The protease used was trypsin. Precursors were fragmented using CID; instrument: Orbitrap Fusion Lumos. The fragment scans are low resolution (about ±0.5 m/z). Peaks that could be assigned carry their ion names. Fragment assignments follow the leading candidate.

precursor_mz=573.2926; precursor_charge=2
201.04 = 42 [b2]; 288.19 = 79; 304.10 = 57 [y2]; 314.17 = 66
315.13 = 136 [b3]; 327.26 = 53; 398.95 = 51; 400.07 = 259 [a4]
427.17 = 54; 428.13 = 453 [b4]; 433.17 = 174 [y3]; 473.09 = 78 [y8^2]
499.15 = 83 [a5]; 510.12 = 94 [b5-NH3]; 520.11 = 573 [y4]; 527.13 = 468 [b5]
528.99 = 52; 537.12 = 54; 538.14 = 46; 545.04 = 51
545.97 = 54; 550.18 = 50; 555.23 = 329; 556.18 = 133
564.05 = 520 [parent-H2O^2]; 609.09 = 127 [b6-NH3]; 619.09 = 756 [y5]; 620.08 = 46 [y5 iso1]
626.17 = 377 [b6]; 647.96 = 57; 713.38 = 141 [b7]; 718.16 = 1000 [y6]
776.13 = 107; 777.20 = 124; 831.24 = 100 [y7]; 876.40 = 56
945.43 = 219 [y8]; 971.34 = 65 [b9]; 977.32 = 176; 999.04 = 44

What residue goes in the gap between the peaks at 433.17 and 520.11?
The gap equals 86.94 and corresponds to serine (S), which has a residue mass of 87.03.

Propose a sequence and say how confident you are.
AENIVVSEER
Confidence in the match: very strong

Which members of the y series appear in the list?
y2, y3, y4, y5, y6, y7 and y8.

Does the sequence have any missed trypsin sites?
It has none.